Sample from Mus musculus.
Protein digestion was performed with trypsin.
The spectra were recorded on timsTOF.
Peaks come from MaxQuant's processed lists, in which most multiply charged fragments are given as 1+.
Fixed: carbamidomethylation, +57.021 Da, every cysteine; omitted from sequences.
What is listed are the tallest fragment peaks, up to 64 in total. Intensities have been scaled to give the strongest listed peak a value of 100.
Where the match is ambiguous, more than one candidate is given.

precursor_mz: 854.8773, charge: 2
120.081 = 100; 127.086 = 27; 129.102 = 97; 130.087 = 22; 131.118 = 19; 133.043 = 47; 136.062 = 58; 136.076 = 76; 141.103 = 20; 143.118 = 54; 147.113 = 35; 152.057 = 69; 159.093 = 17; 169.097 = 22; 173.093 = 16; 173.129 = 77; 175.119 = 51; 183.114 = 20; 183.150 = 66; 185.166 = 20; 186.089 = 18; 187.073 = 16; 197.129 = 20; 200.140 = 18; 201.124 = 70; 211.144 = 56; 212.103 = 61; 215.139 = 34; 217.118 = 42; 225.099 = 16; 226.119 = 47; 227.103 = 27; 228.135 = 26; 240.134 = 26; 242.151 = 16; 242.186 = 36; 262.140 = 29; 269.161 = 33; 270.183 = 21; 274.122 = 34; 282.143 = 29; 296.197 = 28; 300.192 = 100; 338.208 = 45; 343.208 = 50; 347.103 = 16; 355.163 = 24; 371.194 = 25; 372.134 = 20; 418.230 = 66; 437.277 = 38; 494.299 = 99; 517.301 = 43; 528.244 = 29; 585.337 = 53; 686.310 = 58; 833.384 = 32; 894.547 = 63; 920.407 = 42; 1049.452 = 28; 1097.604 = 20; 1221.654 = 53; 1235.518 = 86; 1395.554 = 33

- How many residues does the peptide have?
  16 residues.

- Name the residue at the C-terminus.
  It is leucine or isoleucine (L/I).

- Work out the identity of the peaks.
  269.161 is y2 +HI, 528.244 is y5 +GSD, 686.310 is y7 +GT, 833.384 is y8 +F, 920.407 is y9 +S, 1049.452 is y10 +E, 1235.518 is y12 +GE, 1395.554 is y13 +C, 201.124 is b2 +LS, 183.114 is b2-18, 296.197 is b3-18, 173.129 is a2, 347.103 is internal-CGE, 120.081 is imm F, 133.043 is imm C(cam)

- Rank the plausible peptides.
  LSLCGEESFGTGSDHI
Confidence: 0.99